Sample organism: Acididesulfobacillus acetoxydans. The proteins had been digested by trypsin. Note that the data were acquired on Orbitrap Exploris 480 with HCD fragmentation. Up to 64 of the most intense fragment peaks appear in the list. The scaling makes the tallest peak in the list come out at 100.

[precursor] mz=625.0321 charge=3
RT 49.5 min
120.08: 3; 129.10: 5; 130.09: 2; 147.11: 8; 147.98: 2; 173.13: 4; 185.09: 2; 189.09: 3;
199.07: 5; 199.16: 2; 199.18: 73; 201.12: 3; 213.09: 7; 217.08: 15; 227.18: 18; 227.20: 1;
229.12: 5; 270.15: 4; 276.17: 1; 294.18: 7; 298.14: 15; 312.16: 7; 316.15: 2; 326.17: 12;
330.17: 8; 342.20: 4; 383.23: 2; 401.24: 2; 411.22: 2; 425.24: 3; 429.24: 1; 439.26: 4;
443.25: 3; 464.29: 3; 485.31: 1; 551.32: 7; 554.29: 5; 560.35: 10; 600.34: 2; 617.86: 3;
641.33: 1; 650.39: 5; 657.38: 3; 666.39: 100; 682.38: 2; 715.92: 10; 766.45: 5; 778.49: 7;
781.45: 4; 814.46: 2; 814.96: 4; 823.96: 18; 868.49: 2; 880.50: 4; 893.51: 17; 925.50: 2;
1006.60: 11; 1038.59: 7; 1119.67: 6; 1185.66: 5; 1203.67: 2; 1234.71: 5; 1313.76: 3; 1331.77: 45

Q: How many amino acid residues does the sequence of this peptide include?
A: Residues: 17.

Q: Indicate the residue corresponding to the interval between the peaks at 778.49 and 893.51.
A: Gap: 115.02 | Match: aspartate (D) | Residue mass: 115.03

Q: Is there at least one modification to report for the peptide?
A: No, there is none to report.

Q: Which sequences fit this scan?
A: IIDTVPDLIDKVSGLFK
Conf.: 99%

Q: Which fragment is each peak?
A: 147.11 is y1, 294.18 is y2, 464.29 is y4, 551.32 is y5, 650.39 is y6, 778.49 is y7, 893.51 is y8, 1006.60 is y9, 1119.67 is y10, 560.35 is y10^2+, 1234.71 is y11, 617.86 is y11^2+, 1331.77 is y12, 666.39 is y12^2+, 715.92 is y13^2+, 766.45 is y14^2+, 823.96 is y15^2+, 880.50 is y16^2+, 227.18 is b2, 342.20 is b3, 443.25 is b4, 129.10 is y1-H2O, 130.09 is y1-NH3, 276.17 is y2-H2O, 1313.76 is y12-H2O, 657.38 is y12-H2O^2+, 814.96 is y15-H2O^2+, 425.24 is b4-H2O, 781.45 is b15-H2O^2+, 199.18 is a2, 173.13 is int TV-CO, 185.09 is int PD-CO, 189.09 is int DT-CO, 199.07 is int DT-H2O, 201.12 is int TV, 213.09 is int PD, 217.08 is int DT, 229.12 is int ID, 298.14 is int DTV-H2O, 312.16 is int VPD, 316.15 is int DTV, 326.17 is int PDL, 330.17 is int IDT, 429.24 is int IDTV, 439.26 is int PDLI, 554.29 is int PDLID, 682.38 is int PDLIDK, 120.08 is imm. F

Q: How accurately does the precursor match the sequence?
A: Theoretical m/z 625.0275; mass error +7.3 ppm.

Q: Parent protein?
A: Spore_ytfJ: sporulation protein YtfJ (DEACI_2572, A0A8S0X5Z0), residues 116 to 132.

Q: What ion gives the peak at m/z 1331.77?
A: That peak, m/z 1331.77, is y12: the last 12 residues (PDLIDKVSGLFK), charge 1+.

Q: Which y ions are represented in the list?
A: y1, y2, y4, y5, y6, y7, y8, y9, y10, y11, y12, y13, y14, y15 and y16.